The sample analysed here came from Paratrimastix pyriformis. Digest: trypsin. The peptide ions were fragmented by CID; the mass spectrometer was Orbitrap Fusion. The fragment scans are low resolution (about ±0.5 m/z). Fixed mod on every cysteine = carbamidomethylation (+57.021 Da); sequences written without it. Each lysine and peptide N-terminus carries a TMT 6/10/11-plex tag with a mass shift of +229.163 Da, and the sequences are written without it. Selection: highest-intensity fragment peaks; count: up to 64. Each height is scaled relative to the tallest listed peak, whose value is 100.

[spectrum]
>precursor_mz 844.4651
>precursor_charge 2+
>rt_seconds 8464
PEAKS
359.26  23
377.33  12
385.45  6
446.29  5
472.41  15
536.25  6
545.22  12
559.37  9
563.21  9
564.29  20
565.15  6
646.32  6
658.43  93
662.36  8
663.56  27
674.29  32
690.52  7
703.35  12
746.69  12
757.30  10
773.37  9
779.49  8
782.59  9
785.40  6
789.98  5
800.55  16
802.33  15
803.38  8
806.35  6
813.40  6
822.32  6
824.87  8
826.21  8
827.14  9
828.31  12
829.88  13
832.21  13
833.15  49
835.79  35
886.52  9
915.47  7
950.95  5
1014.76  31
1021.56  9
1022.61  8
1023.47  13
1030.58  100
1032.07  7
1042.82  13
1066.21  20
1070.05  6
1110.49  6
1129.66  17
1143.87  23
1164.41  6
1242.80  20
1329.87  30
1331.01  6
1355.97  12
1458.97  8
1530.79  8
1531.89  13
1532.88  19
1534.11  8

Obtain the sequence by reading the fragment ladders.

A neutral mass of 1686.916 Da follows from the precursor at m/z 844.4651 with charge 2+.

y ions in order from the C-terminus, measured from water plus a proton (19.018):
y(n) 446.29: +427.27 = residues left unassigned
y(n) 559.37: +113.08 = L/I
y(n) 658.43: +99.06 = V
y(n) 773.37: +114.94 = D
y(n) 886.52: +113.15 = L/I
y(n) 1014.76: +128.24 = Q
y(n) 1143.87: +129.11 = E
y(n) 1329.87: +186.00 = W
Difference between MH+ and the last y ion: 358.05 = E with the terminal +229.16

For the b series, read from the N-terminus and start from a proton (1.007):
b1 359.26: +358.25 = E with the terminal +229.16
b2 545.22: +185.96 = W
b3 674.29: +129.07 = E
b4 802.33: +128.04 = Q
b5 915.47: +113.14 = L/I
b6 1030.58: +115.11 = D
b7 1129.66: +99.08 = V
b8 1242.80: +113.14 = L/I
b9 1355.97: +113.17 = L/I
(MH+ - H2O) less the final b ion: 313.94 = a gap (could be Q + W, in either order)

Sequence with mass gaps: EWEQLDVLL<313.94>. Mass does not tell L from I, so L stands for either.

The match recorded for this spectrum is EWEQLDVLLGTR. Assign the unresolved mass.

313.94 = GTR (calculated 314.170)
Total: 1686.914 Da calculated, 1686.916 Da from the precursor.

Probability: 99%
Assigned peaks:
446.29 → y4
559.37 → y5
658.43 → y6
773.37 → y7
886.52 → y8
1014.76 → y9
1143.87 → y10
1329.87 → y11
359.26 → b1
545.22 → b2
674.29 → b3
802.33 → b4
915.47 → b5
1030.58 → b6
1129.66 → b7
1242.80 → b8
1355.97 → b9
785.40 → b4-NH3
646.32 → a3
835.79 → precursor-H2O 2+
803.38 → b4 M+1
1331.01 → y11 M+1